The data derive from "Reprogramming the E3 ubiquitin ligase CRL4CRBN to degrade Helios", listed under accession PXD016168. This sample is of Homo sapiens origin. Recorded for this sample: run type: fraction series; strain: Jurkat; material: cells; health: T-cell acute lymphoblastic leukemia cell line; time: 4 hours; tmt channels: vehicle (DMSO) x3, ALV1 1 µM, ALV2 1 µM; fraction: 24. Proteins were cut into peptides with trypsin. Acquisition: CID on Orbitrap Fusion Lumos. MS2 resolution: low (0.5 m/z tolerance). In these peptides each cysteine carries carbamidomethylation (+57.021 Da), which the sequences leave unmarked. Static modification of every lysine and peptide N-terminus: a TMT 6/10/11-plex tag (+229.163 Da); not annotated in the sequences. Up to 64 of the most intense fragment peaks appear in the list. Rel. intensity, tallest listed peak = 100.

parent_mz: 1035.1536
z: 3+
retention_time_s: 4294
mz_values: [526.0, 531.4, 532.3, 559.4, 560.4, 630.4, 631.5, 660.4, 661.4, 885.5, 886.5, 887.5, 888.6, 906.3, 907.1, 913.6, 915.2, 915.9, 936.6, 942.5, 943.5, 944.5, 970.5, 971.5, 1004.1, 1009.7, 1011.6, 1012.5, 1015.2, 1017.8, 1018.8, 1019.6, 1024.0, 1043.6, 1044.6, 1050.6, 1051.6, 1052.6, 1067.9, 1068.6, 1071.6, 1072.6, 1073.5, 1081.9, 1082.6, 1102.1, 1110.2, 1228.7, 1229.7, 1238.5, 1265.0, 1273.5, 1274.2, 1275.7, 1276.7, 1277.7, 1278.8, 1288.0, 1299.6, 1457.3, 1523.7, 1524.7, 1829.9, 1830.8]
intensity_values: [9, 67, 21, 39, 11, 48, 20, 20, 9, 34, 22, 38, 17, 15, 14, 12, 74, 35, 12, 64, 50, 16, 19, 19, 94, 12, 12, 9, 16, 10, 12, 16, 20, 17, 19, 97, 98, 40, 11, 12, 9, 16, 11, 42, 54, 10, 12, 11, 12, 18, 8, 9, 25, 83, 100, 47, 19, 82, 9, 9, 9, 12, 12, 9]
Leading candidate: VTEAPCYPGAPSTEAS(fo)GQTGPQEPTSAR
Match confidence: 0.15
Runners-up: VTEAPCYPGAPS(fo)TEASGQTGPQEPTSAR (0.15); VTEAPCYPGAPST(fo)EASGQTGPQEPTSAR (0.10)
Same sequence; the site is what is uncertain.
Precursor neutral mass: 3102.439 Da
Peak identities (best match):
- 1050.6: b7
- 1275.7: b10
- 915.2: y18²⁺
- 531.4: y5
- 942.5: y9
- 630.4: b4
- 1081.9: b19²⁺
- 559.4: b3
- 887.5: b6
- 885.5: y8
- 886.5: y8+i
- 532.3: y5+i
- 660.4: y6
- 631.5: b4+i
- 888.6: b6+i
- 1043.6: y10
- 1072.6: b19-H2O²⁺
- 1110.2: b20²⁺
- 1228.7: y12
- 560.4: b3+i
- 526.0: b7²⁺
- 661.4: y6+i
- 1273.5: y25²⁺